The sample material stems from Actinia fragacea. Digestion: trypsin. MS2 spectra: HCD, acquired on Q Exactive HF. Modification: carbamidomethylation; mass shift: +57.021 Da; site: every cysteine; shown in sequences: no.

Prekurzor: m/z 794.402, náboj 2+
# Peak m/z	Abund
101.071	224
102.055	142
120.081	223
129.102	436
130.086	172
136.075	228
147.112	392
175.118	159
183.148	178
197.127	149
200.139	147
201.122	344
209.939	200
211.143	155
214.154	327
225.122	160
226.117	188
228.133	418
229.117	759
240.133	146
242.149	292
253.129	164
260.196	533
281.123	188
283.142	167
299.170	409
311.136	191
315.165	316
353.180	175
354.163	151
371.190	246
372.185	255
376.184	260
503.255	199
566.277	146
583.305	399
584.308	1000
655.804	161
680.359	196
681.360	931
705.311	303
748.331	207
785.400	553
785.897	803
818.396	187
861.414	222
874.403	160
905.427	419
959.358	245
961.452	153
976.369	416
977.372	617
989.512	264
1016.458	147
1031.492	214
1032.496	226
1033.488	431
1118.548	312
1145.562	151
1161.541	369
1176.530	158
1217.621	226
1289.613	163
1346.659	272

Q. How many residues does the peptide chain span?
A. 13 residues long.

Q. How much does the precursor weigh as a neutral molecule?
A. The calculation (m/z − 1.00728) × 2 returns 1586.789 Da.

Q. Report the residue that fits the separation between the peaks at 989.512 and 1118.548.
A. They sit 129.036 apart, and that matches glutamate (E) (residue mass 129.043).

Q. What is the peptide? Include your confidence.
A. QLEVEKIEDEDLK (prob. 0.90)

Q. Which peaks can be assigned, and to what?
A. [(101.071, "a1"), (102.055, "Imm-E"), (129.102, "y1-H2O"), (130.086, "y1-NH3"), (147.112, "y1"), (214.154, "a2"), (225.122, "b2-NH3"), (242.149, "b2"), (260.196, "y2"), (353.180, "b3-H2O"), (354.163, "b3-NH3"), (371.190, "b3"), (655.804, "b11-H2O++"), (748.331, "y6"), (785.400, "precursor-H2O++"), (785.897, "precursor-NH3++"), (861.414, "y7"), (989.512, "y8"), (1118.548, "y9"), (1217.621, "y10"), (1346.659, "y11")]

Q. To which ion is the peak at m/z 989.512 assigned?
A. Ion y8 is the peak at m/z 989.512: the last 8 residues (KIEDEDLK), charge 1+.